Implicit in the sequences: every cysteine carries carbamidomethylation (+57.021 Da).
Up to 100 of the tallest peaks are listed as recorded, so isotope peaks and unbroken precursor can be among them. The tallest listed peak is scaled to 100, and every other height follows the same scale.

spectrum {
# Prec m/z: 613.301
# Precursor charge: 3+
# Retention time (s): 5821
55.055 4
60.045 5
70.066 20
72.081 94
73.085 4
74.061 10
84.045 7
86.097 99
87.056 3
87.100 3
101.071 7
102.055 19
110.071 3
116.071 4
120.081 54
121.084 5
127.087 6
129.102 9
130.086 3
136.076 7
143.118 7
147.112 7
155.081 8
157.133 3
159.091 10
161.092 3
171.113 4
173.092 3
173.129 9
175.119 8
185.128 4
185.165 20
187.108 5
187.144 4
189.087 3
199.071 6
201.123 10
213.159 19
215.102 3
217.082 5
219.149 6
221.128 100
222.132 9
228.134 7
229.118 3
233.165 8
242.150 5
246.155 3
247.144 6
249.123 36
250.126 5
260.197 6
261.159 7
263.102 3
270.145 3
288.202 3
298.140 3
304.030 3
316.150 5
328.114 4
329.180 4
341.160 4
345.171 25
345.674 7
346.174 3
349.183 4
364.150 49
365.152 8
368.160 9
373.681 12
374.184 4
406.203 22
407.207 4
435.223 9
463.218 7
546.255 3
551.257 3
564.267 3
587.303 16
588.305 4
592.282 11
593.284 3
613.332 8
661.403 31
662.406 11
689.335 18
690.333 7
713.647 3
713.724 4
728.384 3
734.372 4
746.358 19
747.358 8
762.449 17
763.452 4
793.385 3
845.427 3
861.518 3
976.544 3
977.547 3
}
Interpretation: VIVCTGFSEVGPWGSSR - 99%
Modifications: only the fixed ones; Chemical formula: C81H124N22O25S; Calculated mass: 1836.8829 Da; Bond coverage: 8 of 16; Order not fixed by the main ion series: V1-I2, V3-E9
Fragment matches: 60.045 = imm S, 70.066 = imm P, 72.081 = imm V, 73.085 = imm V 13C, 74.061 = imm T, 84.045 = imm E-H2O, 86.097 = imm L/I, 87.100 = imm L/I 13C, 102.055 = imm E, 120.081 = imm F, 121.084 = imm F 13C, 127.087 = int(GP-CO), 155.081 = int(GP), 159.091 = imm W, 175.119 = y1, 185.165 = a2, 189.087 = int(SE-CO), 199.071 = int(SE-H2O), 201.123 = int(EV-CO), 213.159 = b2, 217.082 = int(SE), 229.118 = int(EV), 298.140 = int(SEV-H2O), 316.150 = int(SEV), 341.160 = int(GPW), 345.171 = y6^2, 345.674 = y6^2 13C, 346.174 = y6^2 13C2, 349.183 = y3, 364.150 = int(FSE), 365.152 = int(FSE) 13C, 373.681 = y7^2, 374.184 = y7^2 13C, 406.203 = y4, 407.207 = y4 13C, 463.218 = int(FSEV), 592.282 = y5, 593.284 = y5 13C, 689.335 = y6, 690.333 = y6 13C, 746.358 = y7, 747.358 = y7 13C, 845.427 = y8

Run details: organism=Cryptococcus neoformans VNI. Experimental condition: strain: clinical isolate 2807 (VNI); material: cytoplasmic protein extract of yeast cells; medium: minimal medium. Peptides were produced with trypsin as the protease. The spectra were recorded on Q Exactive HF.